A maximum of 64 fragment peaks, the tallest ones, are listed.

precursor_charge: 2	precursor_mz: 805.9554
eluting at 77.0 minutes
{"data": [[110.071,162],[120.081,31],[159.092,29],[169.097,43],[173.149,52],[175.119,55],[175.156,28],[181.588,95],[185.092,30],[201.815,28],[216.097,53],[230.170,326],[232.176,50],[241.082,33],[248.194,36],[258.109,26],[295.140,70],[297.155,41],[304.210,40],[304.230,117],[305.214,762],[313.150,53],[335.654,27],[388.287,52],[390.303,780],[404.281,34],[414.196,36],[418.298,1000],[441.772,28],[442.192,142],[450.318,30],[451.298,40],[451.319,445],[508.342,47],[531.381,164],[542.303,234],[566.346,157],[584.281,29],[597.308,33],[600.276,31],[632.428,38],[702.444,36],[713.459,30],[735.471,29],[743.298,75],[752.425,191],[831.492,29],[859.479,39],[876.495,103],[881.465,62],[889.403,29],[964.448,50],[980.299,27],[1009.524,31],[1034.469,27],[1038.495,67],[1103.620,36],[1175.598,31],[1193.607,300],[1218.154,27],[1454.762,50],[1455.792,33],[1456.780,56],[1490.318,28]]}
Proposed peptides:
1) (tmtpro)-LPSQEWDK(tmtpro) (confidence 99%)
Mods: a TMTpro tag on the N-terminus and a TMTpro tag on K8; Chemical formula: C61[13C]14H117N13[15N]4O21; Mass error: +0.1 ppm; Bond coverage: 6 of 7; Source protein: Alpha-1,3/1,6-mannosyltransferase ALG2 (Alg2, Q9DBE8); Protein positions: 254-261; Organism: Mus musculus
Peak labels: 451.319 = y1, 566.346 = y2, 752.425 = y3, 881.465 = y4, 1009.524 = y5, 1193.607 = y7, 597.308 = y7²⁺, 418.298 = b1, 859.479 = b5, 1175.598 = y7-H2O, 390.303 = a1, 831.492 = a5, 185.092 = internal PS, 216.097 = internal SQ, 258.109 = internal QE, 295.140 = internal PSQ-H2O, 313.150 = internal PSQ, 442.192 = internal PSQE, 743.298 = internal PSQEWD, 159.092 = immonium W, 305.214 = cleaved tag
Another precursor seems to contribute: (tmtpro)-LITEDVQGK(tmtpro), charge 2, m/z 805.98; its peaks: 508.342 = y2, 531.381 = b2, 632.428 = b3, 735.471 = y4, 876.495 = b5, 1103.620 = b7

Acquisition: The biological material was derived from Mus musculus. Proteolytic enzyme: trypsin. Measurements were performed with Orbitrap Fusion Lumos as the instrument.